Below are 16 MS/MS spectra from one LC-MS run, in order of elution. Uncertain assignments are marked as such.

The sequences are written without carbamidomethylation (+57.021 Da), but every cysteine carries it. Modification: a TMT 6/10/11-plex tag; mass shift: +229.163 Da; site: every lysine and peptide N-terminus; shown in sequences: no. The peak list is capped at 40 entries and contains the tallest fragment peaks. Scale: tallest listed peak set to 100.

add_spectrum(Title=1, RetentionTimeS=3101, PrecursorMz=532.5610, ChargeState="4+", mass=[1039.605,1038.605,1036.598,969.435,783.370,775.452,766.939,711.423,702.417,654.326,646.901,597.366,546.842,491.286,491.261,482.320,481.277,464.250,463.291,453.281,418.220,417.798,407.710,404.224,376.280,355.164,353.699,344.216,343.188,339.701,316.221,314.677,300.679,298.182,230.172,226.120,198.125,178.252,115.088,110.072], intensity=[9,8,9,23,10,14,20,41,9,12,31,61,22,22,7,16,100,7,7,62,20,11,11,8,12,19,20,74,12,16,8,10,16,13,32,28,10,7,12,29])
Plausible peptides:
#1 NHPQEVTEETKK (near certain, 99%)
Formula: C84[13C]12H158N21[15N]3O29 | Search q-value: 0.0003 | Organism: Desulfitobacterium hafniense
Interpreted peaks:
- y1, 376.280
- y3++, 417.798
- y4++, 482.320
- y5++, 546.842
- y6++, 597.366
- y7++, 646.901
- y8++, 711.423
- y9++, 775.452
- b1, 344.216
- b2, 481.277
- b4++, 353.699
- b5++, 418.220
- y8-H2O++, 702.417
- y9-NH3++, 766.939
- b2-NH3, 464.250
- a1, 316.221
- a2, 453.281
- internal PQ-CO, 198.125
- internal PQ, 226.120
- internal PQE, 355.164
- immonium H, 110.072
- intact tag, 230.172

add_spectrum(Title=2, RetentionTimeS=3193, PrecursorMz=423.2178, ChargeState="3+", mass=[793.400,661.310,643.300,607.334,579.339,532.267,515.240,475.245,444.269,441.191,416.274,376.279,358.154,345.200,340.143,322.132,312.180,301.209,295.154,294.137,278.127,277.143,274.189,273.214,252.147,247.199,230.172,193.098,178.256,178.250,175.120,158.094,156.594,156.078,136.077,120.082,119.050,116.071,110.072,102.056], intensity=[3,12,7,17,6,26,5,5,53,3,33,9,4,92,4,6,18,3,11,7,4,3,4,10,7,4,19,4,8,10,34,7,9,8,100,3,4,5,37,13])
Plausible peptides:
#1 DVYEGYHR (near certain, 99%)
Formula: C54[13C]4H83N14[15N]O17 | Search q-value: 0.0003 | Organism: Desulfitobacterium hafniense
Interpreted peaks:
- y1, 175.120
- y2, 312.180
- y2++, 156.594
- y3, 475.245
- y4, 532.267
- y5, 661.310
- b1, 345.200
- b2, 444.269
- b3, 607.334
- b5, 793.400
- y1-NH3, 158.094
- y2-NH3, 295.154
- y4-NH3, 515.240
- y5-H2O, 643.300
- a2, 416.274
- a3, 579.339
- internal GYH, 358.154
- immonium E, 102.056
- immonium H, 110.072
- immonium Y, 136.077
- intact tag, 230.172

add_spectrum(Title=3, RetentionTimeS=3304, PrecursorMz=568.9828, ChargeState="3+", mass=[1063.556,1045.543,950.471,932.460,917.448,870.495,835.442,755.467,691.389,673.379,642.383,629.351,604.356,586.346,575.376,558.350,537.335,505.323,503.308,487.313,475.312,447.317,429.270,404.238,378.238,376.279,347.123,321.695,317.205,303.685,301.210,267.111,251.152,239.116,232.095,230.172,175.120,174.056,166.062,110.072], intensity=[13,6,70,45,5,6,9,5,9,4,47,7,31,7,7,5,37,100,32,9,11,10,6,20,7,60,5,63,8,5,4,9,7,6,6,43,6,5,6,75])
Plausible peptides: none found

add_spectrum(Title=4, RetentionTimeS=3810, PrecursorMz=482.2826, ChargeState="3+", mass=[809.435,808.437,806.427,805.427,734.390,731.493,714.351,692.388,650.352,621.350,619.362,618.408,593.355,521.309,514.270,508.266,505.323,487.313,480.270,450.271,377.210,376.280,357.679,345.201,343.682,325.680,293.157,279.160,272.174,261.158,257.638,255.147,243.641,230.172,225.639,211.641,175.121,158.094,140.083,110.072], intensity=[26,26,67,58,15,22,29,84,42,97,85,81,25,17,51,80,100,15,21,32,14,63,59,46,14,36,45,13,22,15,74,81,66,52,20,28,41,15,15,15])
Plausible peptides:
#1 M(ox)HAQ(deam)ILEK (near certain, 99%)
Formula: C58[13C]8H111N13[15N]2O18S | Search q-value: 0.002 | Organism: Desulfitobacterium hafniense
Interpreted peaks:
- y1, 376.280
- y2, 505.323
- y3, 618.408
- y4, 731.493
- b1, 377.210
- b2, 514.270
- b2++, 257.638
- b3++, 293.157
- b4, 714.351
- b4++, 357.679
- y2-H2O, 487.313
- b2-CH4SO, 450.271
- b3-CH4SO, 521.309
- b4-CH4SO, 650.352
- immonium H, 110.072
- intact tag, 230.172

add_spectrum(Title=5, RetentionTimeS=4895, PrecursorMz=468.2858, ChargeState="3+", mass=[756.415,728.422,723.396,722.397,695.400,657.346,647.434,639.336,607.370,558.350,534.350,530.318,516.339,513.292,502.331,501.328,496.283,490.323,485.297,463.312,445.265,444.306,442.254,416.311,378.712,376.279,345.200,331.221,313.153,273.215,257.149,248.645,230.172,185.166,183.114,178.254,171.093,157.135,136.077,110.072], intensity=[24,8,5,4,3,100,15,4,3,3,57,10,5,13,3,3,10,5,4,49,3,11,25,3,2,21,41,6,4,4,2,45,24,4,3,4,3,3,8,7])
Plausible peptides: unknown

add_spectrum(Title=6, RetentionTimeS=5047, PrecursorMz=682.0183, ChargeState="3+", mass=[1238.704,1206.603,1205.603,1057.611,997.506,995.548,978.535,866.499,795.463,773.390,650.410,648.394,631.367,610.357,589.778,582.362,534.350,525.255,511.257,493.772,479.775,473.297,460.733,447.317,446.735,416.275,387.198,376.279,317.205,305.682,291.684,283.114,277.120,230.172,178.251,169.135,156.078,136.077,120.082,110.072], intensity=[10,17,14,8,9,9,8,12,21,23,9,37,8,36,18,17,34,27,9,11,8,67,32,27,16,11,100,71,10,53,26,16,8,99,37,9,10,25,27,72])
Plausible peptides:
#1 SVGHM(diox)FEEAFNSAK (very likely, 90%)
Formula: C84[13C]8H140N20[15N]2O28S | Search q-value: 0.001 | Organism: Desulfitobacterium hafniense
Interpreted peaks:
- y1, 376.279
- y2, 447.317
- y3, 534.350
- y4, 648.394
- y5, 795.463
- y6, 866.499
- y7, 995.548
- b1, 317.205
- b2, 416.275
- b3, 473.297
- b4, 610.357
- b4++, 305.682
- b5, 773.390
- b5++, 387.198
- b6++, 460.733
- b7++, 525.255
- b8++, 589.778
- y4-NH3, 631.367
- a4, 582.362
- internal FE, 277.120
- immonium H, 110.072
- immonium F, 120.082
- intact tag, 230.172

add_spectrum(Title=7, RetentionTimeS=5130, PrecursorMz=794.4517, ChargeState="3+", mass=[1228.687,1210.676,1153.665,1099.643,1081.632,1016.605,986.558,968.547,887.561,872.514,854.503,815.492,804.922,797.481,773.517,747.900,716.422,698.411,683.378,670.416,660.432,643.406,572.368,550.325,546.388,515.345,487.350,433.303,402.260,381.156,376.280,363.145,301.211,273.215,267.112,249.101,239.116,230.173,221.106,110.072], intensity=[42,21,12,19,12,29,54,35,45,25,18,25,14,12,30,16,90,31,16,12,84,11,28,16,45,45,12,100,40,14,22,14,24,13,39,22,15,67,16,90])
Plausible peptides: not identified

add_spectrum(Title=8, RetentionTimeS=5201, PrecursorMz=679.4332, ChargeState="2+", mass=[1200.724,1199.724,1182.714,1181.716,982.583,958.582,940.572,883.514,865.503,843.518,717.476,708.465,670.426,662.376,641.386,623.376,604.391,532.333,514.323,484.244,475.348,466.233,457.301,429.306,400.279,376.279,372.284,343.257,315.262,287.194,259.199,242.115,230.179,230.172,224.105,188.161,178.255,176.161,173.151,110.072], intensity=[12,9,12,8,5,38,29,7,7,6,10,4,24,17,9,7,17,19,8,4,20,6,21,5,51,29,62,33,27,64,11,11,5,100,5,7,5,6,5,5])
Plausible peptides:
#1 GIP(ox)QIEVK (likely, 70%)
#2 anything else (long shot, 30%)
Interpreted peaks:
- y1, 376.279
- y2, 475.348
- y3, 604.391
- y4, 717.476
- y6, 958.582
- b1, 287.194
- b2, 400.279
- b4, 641.386
- b6, 883.514
- b7, 982.583
- y6-H2O, 940.572
- b4-H2O, 623.376
- b6-H2O, 865.503
- a1, 259.199
- a2, 372.284
- prec-H2O++, 670.426
- internal P(ox)Q, 242.115
- internal P(ox)QIE, 484.244
- intact tag, 230.172

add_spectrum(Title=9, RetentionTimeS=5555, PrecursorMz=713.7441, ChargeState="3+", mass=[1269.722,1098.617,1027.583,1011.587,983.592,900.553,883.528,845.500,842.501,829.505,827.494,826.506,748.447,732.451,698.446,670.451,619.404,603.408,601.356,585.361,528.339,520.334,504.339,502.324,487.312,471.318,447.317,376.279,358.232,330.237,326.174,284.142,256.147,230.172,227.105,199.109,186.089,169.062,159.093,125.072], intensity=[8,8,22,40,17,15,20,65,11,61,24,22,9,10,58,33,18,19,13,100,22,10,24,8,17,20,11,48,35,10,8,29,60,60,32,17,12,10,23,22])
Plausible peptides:
#1 QLGGIQGQPWP(ox)EVQK (long shot, 35%)
#2 QLGGIQGQPW(ox)PEVQK (long shot, 25%)
#3 QLGGIQGQP(ox)WPEVQK (long shot, 10%)
#4 anything else (long shot, 30%)
The peaks do not settle the modification site.
Interpreted peaks, taking the likeliest candidate:
- y1, 376.279
- y2, 504.339
- y3, 603.408
- y4, 732.451
- y5, 845.500
- b1, 358.232
- b2, 471.318
- b3, 528.339
- b4, 585.361
- b5, 698.446
- b6, 826.506
- b7, 883.528
- b8, 1011.587
- y2-NH3, 487.312
- y5-H2O, 827.494
- a1, 330.237
- a5, 670.451
- a8, 983.592
- internal QG, 186.089
- internal PW-CO, 256.147
- internal PW, 284.142
- immonium W, 159.093
- intact tag, 230.172

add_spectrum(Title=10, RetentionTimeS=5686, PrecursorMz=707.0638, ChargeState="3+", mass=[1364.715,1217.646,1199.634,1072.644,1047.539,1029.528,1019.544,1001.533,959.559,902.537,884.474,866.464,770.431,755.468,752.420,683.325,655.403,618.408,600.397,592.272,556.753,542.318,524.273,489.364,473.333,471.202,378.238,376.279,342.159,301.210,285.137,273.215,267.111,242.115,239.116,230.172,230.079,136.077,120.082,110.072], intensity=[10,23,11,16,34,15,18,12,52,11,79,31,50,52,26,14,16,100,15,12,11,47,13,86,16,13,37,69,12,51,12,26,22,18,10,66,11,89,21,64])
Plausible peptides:
#1 AP(ox)QIDNYLGFHEIK (likely, 75%)
#2 anything else (long shot, 25%)
Interpreted peaks:
- y1, 376.279
- y2, 489.364
- y3, 618.408
- y4, 755.468
- y4++, 378.238
- y5, 902.537
- y6, 959.559
- y7, 1072.644
- b1, 301.210
- b3, 542.318
- b4, 655.403
- b5, 770.431
- b6, 884.474
- b7, 1047.539
- b9, 1217.646
- b10, 1364.715
- y3-H2O, 600.397
- b5-H2O, 752.420
- b6-H2O, 866.464
- b7-H2O, 1029.528
- b9-H2O, 1199.634
- a1, 273.215
- a7, 1019.544
- internal DN, 230.079
- internal HE-CO, 239.116
- internal P(ox)Q, 242.115
- internal HE, 267.111
- internal FH, 285.137
- internal GFH, 342.159
- internal GFHE, 471.202
- immonium H, 110.072
- immonium F, 120.082
- immonium Y, 136.077
- intact tag, 230.172

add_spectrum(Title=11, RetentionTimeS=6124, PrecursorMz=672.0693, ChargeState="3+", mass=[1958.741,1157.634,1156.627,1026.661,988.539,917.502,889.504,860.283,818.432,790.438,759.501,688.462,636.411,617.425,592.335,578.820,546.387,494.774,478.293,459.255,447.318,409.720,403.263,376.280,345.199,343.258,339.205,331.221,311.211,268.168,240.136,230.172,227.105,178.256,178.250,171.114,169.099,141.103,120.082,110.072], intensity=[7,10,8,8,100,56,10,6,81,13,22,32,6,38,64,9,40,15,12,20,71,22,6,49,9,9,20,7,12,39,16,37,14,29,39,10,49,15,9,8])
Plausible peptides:
#1 TFNPEVAPAVAAAVAK (near certain, 99%)
Formula: C87[13C]8H154N20[15N]2O25 | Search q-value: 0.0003 | Organism: Desulfitobacterium hafniense
Interpreted peaks:
- y1, 376.280
- y2, 447.318
- y3, 546.387
- y4, 617.425
- y5, 688.462
- y6, 759.501
- y9, 1026.661
- b1, 331.221
- b2, 478.293
- b3, 592.335
- b5, 818.432
- b6, 917.502
- b7, 988.539
- b9, 1156.627
- a5, 790.438
- a6, 889.504
- internal AP-CO, 141.103
- internal AP, 169.099
- internal VA, 171.114
- internal PE, 227.105
- internal APA, 240.136
- internal VAP, 268.168
- internal VAPA, 339.205
- immonium F, 120.082
- intact tag, 230.172
- b9 isotope, 1157.634

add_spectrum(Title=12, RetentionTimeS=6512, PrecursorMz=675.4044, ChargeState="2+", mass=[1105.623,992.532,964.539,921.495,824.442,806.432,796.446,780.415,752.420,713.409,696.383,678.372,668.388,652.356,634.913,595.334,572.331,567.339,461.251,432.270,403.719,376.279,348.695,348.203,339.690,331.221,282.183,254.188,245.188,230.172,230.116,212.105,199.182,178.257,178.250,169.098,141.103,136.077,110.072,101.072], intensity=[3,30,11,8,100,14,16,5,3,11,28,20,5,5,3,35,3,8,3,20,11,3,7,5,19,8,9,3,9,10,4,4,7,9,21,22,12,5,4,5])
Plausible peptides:
#1 TTYTQPAILL (near certain, 99%)
Formula: C60[13C]4H105N12[15N]O18 | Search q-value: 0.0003 | Organism: Desulfitobacterium hafniense
Interpreted peaks:
- y2, 245.188
- b1, 331.221
- b2, 432.270
- b3, 595.334
- b4, 696.383
- b5, 824.442
- b6, 921.495
- b7, 992.532
- b8, 1105.623
- b4-H2O, 678.372
- b5-H2O, 806.432
- a3, 567.339
- a4, 668.388
- a5, 796.446
- a7, 964.539
- internal PA-CO, 141.103
- internal PA, 169.098
- internal TQ-H2O, 212.105
- internal TQ, 230.116
- internal PAI, 282.183
- immonium Q, 101.072
- immonium Y, 136.077
- intact tag, 230.172

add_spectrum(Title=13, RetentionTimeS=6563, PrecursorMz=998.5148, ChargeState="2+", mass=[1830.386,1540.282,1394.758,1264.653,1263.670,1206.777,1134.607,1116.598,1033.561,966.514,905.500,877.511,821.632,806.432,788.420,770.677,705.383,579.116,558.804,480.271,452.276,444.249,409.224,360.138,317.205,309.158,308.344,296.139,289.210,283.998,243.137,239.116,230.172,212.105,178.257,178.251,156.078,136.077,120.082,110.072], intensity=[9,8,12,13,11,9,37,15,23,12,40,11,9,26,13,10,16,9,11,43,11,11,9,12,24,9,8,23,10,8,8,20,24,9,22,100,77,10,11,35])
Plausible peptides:
#1 SYPQTVQTFLELGM(ox)H (near certain, 99%)
Formula: C87[13C]4H139N20[15N]O27S | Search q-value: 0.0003 | Organism: Desulfitobacterium hafniense
Interpreted peaks:
- y1, 156.078
- y3, 360.138
- b1, 317.205
- b2, 480.271
- b4, 705.383
- b5, 806.432
- b6, 905.500
- b7, 1033.561
- b8, 1134.607
- b10, 1394.758
- y2-CH4SO, 239.116
- y3-CH4SO, 296.139
- y4-CH4SO, 409.224
- b5-H2O, 788.420
- b8-H2O, 1116.598
- b9-H2O, 1263.670
- b9-NH3, 1264.653
- a1, 289.210
- a2, 452.276
- a6, 877.511
- prec-CH4SO++, 966.514
- internal LE, 243.137
- immonium H, 110.072
- immonium F, 120.082
- immonium Y, 136.077
- intact tag, 230.172

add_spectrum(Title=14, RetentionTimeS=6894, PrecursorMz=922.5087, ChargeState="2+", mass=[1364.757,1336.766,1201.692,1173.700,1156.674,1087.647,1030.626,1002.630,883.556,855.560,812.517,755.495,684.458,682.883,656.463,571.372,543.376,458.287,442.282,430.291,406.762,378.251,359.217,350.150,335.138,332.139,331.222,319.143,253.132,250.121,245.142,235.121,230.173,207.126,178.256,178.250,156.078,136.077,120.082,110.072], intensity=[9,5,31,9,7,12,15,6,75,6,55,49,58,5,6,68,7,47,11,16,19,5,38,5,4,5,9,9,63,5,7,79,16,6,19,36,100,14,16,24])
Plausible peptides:
#1 EVLLAGAFGNYLNPH (near certain, 99%)
Formula: C83[13C]4H131N20[15N]O23 | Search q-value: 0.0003 | Organism: Desulfitobacterium hafniense
Interpreted peaks:
- y1, 156.078
- y2, 253.132
- b1, 359.217
- b2, 458.287
- b3, 571.372
- b4, 684.458
- b5, 755.495
- b6, 812.517
- b7, 883.556
- b8, 1030.626
- b9, 1087.647
- b10, 1201.692
- b11, 1364.757
- y2-H2O, 235.121
- y3-NH3, 350.150
- a1, 331.222
- a2, 430.291
- a3, 543.376
- a4, 656.463
- a7, 855.560
- a8, 1002.630
- a10, 1173.700
- a11, 1336.766
- internal FGN, 319.143
- internal GNY, 335.138
- immonium H, 110.072
- immonium F, 120.082
- immonium Y, 136.077
- intact tag, 230.173

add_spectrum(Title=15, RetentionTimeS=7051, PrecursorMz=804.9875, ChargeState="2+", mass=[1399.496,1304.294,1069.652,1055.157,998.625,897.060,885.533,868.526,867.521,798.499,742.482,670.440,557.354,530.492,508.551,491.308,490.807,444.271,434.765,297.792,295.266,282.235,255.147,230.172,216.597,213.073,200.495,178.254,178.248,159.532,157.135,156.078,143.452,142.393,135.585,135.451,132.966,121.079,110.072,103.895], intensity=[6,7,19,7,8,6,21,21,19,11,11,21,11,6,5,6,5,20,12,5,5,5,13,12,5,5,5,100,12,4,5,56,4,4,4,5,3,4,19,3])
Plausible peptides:
#1 VDIIAGSLAIATVH (near certain, 99%)
Formula: C70[13C]4H126N17[15N]O21 | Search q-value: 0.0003 | Organism: Desulfitobacterium hafniense
Interpreted peaks:
- y1, 156.078
- y2, 255.147
- b2, 444.271
- b3, 557.354
- b4, 670.440
- b6, 798.499
- b7, 885.533
- b8, 998.625
- b9, 1069.652
- b7-H2O, 867.521
- immonium H, 110.072
- intact tag, 230.172
- b7-H2O isotope, 868.526

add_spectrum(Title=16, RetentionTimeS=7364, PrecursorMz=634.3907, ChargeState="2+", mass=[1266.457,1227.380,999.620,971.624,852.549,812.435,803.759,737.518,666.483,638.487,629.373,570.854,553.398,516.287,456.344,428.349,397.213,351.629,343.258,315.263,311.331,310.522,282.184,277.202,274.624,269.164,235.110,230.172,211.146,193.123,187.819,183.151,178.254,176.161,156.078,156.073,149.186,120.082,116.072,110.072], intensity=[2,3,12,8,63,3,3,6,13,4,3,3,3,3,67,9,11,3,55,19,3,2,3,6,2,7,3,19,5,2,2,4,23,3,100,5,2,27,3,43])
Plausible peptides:
#1 LIPLADFLH (near certain, 99%)
Formula: C59[13C]4H99N12[15N]O14 | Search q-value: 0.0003 | Organism: Desulfitobacterium hafniense
Interpreted peaks:
- y1, 156.078
- y2, 269.164
- y7, 812.435
- b1, 343.258
- b2, 456.344
- b3, 553.398
- b4, 666.483
- b5, 737.518
- b6, 852.549
- b7, 999.620
- a1, 315.263
- a2, 428.349
- a4, 638.487
- a7, 971.624
- internal IP-CO, 183.151
- internal IP, 211.146
- internal PLA, 282.184
- internal PLAD, 397.213
- immonium H, 110.072
- immonium F, 120.082
- intact tag, 230.172

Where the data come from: The sample derives from Desulfitobacterium hafniense DCB-2. Experimental condition: strain: DCB-2; material: cells; extract: OFF-Gel peptide fraction; fraction: 05. For digestion, trypsin was used. The spectra come from Orbitrap Fusion Lumos, and fragmentation was by HCD.